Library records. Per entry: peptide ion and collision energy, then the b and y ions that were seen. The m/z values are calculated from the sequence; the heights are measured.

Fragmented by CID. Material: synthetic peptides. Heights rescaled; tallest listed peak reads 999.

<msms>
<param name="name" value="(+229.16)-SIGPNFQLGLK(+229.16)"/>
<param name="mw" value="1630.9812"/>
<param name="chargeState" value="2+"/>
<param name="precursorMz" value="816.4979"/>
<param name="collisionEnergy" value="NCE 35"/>
<mz>317.2022 376.2757 430.2863 487.3078 489.3598 546.3813 573.3477 584.3605 601.8584 658.4004 659.4653 698.4034 787.5239 845.4719 934.5923 973.5305 1048.6353 1086.6145 1143.6360 1145.6880 1202.7095 1256.7201 1315.7936</mz>
<intensity>400 559 450 390 170 799 50 20 60 110 519 230 250 210 220 460 70 370 210 539 999 390 300</intensity>
<annotation>"b1" "y1" "b2" "b3" "y2" "y3" "y8++" "b4" "y9++" "y10++" "y4" "b5" "y5" "b6" "y6" "b7" "y7" "b8" "b9" "y8" "y9" "b10" "y10"</annotation>
</msms>

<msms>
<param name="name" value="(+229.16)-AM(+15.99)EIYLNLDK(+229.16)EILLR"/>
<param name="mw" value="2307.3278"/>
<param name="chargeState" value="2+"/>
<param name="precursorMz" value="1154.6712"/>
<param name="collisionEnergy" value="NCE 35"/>
<mz>853.4327 866.5322 966.5168 1000.6716 1004.5712 1011.0733 1067.6154 1080.5597 1115.6986 1308.6707 1342.8256 1618.9729 1732.0570</mz>
<intensity>200 100 200 999 100 100 200 200 300 500 200 200 100</intensity>
<annotation>"b5" "y12++" "b6" "y6" "y14++" "b13++" "b14++" "b7" "y7" "b9" "y9" "y11" "y12"</annotation>
</msms>

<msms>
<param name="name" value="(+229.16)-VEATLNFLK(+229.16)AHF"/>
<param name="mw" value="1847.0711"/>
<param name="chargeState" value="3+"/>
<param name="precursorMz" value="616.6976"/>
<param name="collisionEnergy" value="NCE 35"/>
<mz>303.1452 329.2386 366.2237 374.1823 422.7657 458.2812 496.3000 529.3184 553.3214 630.3660 695.9059 731.4402 737.9553 743.4501 760.4271 773.4739 842.0034 844.5242 857.4930 991.5927 1004.5614 1105.6356 1117.6455</mz>
<intensity>90 20 30 50 40 40 40 30 70 100 10 160 709 90 40 999 10 60 170 20 60 10 20</intensity>
<annotation>"y2" "b1" "y4++" "y3" "y5++" "b2" "y6++" "b3" "y7++" "b4" "y10++" "y4" "b9++" "b5" "y11++" "b10++" "b11++" "y5" "b6" "y6" "b7" "y7" "b8"</annotation>
</msms>

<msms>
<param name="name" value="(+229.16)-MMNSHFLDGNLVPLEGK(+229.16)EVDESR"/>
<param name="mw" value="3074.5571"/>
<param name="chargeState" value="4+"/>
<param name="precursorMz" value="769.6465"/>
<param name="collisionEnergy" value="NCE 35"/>
<mz>262.1510 361.2107 367.6694 391.1936 415.6962 464.2507 489.2304 492.2512 496.6016 506.2205 529.6245 546.2983 567.3191 574.8091 603.2859 605.2889 606.2941 624.3406 631.7966 639.3304 688.8181 693.3261 695.8724 700.3776 734.3315 744.3988 745.3601 749.4004 781.4182 793.9330 794.8943 824.0974 830.3851 843.4207 850.4750 857.4552 862.1117 895.7975 899.9627 905.7918 907.4965 936.0072 938.8118 964.4840 967.8224 977.4534 992.9948 993.5207 1050.0627 1090.5375 1091.5895 1123.5969 1148.6108 1487.7903 1489.7129 1588.7814</mz>
<intensity>40 20 10 60 170 30 260 20 20 30 10 110 10 100 290 50 50 10 70 50 420 170 60 20 50 999 669 70 30 390 260 20 110 40 140 20 20 30 20 10 60 450 40 30 30 40 30 410 420 20 20 160 20 50 10 10</intensity>
<annotation>"y2" "b1" "y6++" "y3" "b5++" "y10+++" "b6++" "b2" "y11+++" "y4" "y12+++" "y7++" "y13+++" "y8++" "b8++" "y5" "b3" "y15+++" "b9++" "y9++" "b10++" "b4" "y10++" "y17+++" "y6" "y11++" "b11++" "y18+++" "b17+++" "y12++" "b12++" "y20+++" "b5" "b13++" "y13++" "b19+++" "y21+++" "b20+++" "b14++" "y22+++" "y14++" "y15++" "b21+++" "b15++" "b22+++" "b6" "b16++" "y16++" "y17++" "b7" "y7" "y18++" "y8" "y11" "b11" "b12"</annotation>
</msms>

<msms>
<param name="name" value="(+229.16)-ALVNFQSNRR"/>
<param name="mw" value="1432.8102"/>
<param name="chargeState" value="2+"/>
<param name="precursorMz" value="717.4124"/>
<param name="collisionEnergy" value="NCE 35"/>
<mz>301.2073 331.2201 414.2914 445.2630 510.7703 513.3598 532.2950 567.3123 627.4027 630.3565 660.3536 774.4711 807.4220 902.5297 921.4650 989.5618 1020.5333 1103.6046 1133.6174 1259.7058</mz>
<intensity>80 20 120 20 10 90 30 30 130 490 70 50 50 90 50 40 40 60 20 999</intensity>
<annotation>"b1" "y2" "b2" "y3" "y8++" "b3" "y4" "y9++" "b4" "b9++" "y5" "b5" "y6" "b6" "y7" "b7" "y8" "b8" "y9" "b9"</annotation>
</msms>

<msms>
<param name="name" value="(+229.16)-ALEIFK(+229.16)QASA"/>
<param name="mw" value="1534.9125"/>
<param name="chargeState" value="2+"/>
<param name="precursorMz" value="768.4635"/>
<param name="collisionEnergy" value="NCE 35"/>
<mz>301.2073 414.2914 543.3340 561.8215 580.8758 618.3635 644.9051 656.4180 680.4236 723.9397 733.4406 803.4865 880.5090 993.5930 1122.6356 1160.7444 1235.7197 1288.8030</mz>
<intensity>190 160 659 10 310 20 999 220 989 509 589 170 350 340 220 40 180 20</intensity>
<annotation>"b1" "b2" "b3" "y8++" "b6++" "y9++" "b7++" "b4" "b8++" "b9++" "y5" "b5" "y6" "y7" "y8" "b6" "y9" "b7"</annotation>
</msms>

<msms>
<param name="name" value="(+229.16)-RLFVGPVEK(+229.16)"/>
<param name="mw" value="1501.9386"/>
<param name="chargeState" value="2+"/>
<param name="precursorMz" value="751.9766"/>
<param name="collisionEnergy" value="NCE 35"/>
<mz>376.2757 386.2713 450.2869 499.3554 499.8211 505.3183 559.3445 564.3423 604.3867 646.4238 701.4395 745.4922 758.4610 802.5137 857.5294 899.5665 998.6348 1004.5978 1117.6819 1127.6775</mz>
<intensity>889 350 50 100 40 440 10 290 80 230 500 310 629 210 450 30 230 390 789 999</intensity>
<annotation>"y1" "b1" "b6++" "b2" "b7++" "y2" "y8++" "b8++" "y3" "b3" "y4" "b4" "y5" "b5" "y6" "b6" "b7" "y7" "y8" "b8"</annotation>
</msms>

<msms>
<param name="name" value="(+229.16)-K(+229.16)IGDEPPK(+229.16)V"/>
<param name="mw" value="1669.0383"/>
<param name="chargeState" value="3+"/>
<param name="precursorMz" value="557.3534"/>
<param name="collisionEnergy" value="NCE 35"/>
<mz>286.7021 294.2177 335.2285 350.7597 379.2704 436.7839 475.3441 501.3052 542.3160 549.8316 572.3969 587.4281 669.4497 700.5121 757.5336 798.4922 872.5605 970.5406 1001.6031</mz>
<intensity>10 40 80 30 30 999 40 420 10 60 100 10 390 10 320 190 60 20 40</intensity>
<annotation>"y3++" "b1++" "y4++" "b2++" "b3++" "b4++" "y2" "b5++" "y8++" "b6++" "y3" "b1" "y4" "b2" "b3" "y5" "b4" "y7" "b5"</annotation>
</msms>

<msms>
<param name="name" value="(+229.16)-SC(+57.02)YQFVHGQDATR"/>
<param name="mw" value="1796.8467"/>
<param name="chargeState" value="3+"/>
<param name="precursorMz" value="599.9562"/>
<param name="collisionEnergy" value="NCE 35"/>
<mz>175.1190 231.6190 276.1666 317.2022 347.2037 392.6884 442.2227 462.2307 477.2329 515.7569 576.2789 579.7861 590.2892 604.7896 640.2962 647.3107 661.3178 668.8189 726.3324 741.3331 761.8510 768.3548 784.3696 812.3748 883.4380 915.4232 1014.4916 1030.5065</mz>
<intensity>40 20 100 20 290 639 100 390 200 40 490 90 380 40 110 999 20 60 559 50 90 450 889 40 140 430 500 50</intensity>
<annotation>"y1" "y4++" "y2" "b1" "y3" "y7++" "y8++" "y4" "b2" "y9++" "b7++" "y10++" "y5" "b8++" "b3" "y6" "y11++" "b9++" "b10++" "y12++" "b11++" "b4" "y7" "b12++" "y8" "b5" "b6" "y9"</annotation>
</msms>

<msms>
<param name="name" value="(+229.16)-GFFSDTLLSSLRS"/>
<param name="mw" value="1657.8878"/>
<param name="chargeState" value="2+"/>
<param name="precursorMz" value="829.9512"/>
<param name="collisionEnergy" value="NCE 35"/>
<mz>287.1917 434.2601 462.2671 549.2991 581.3285 662.3832 668.3605 686.8590 775.4672 777.4299 783.3875 876.5149 884.4351 991.5419 997.5192 1078.5739 1110.6033 1197.6353 1225.6423 1284.6674 1372.7107 1397.7513</mz>
<intensity>54 127 54 73 109 73 91 54 91 836 999 872 145 73 254 164 218 91 145 18 54 18</intensity>
<annotation>"b1" "b2" "y4" "y5" "b3" "y6" "b4" "y12++" "y7" "b12++" "b5" "y8" "b6" "y9" "b7" "y10" "b8" "b9" "y11" "b10" "y12" "b11"</annotation>
</msms>

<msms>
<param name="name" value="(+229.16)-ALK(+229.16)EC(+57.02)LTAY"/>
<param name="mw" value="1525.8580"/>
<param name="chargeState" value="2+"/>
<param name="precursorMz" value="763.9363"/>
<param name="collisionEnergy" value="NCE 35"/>
<mz>301.2073 414.2914 450.7996 530.8149 587.3569 637.8808 673.3994 756.3232 771.5493 900.5919 1060.6226 1113.5812 1173.7065 1226.6653</mz>
<intensity>40 30 130 330 440 999 999 10 20 40 20 50 40 60</intensity>
<annotation>"b1" "b2" "b4++" "b5++" "b6++" "b7++" "b8++" "y6" "b3" "b4" "b5" "y7" "b6" "y8"</annotation>
</msms>

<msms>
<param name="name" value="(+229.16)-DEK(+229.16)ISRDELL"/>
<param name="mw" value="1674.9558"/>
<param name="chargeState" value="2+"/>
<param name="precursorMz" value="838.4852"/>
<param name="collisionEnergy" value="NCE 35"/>
<mz>345.1971 474.2397 516.3105 594.3611 601.8690 645.3566 651.8745 666.3903 716.3958 732.3887 772.9379 831.4976 845.4727 944.5817 1031.6138 1202.7306 1331.7732</mz>
<intensity>100 40 10 110 120 20 999 869 470 60 340 30 30 40 20 70 90</intensity>
<annotation>"b1" "b2" "b5++" "b6++" "y8++" "y5" "b7++" "y9++" "b8++" "y6" "b9++" "b3" "y7" "b4" "b5" "y8" "y9"</annotation>
</msms>

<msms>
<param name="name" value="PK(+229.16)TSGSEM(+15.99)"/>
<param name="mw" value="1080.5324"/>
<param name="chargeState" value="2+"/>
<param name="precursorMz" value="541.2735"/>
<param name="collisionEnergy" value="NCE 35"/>
<mz>166.0532 295.0958 322.2025 350.7132 382.1279 394.2292 439.1493 455.3179 458.7505 492.7471 526.1813 556.3656 627.2290 643.3976 700.4191 787.4511 916.4937 984.4869</mz>
<intensity>150 90 10 20 50 70 80 230 999 70 350 150 200 220 190 290 450 20</intensity>
<annotation>"y1" "y2" "b4++" "b5++" "y3" "b6++" "y4" "b2" "b7++" "y7++" "y5" "b3" "y6" "b4" "b5" "b6" "b7" "y7"</annotation>
</msms>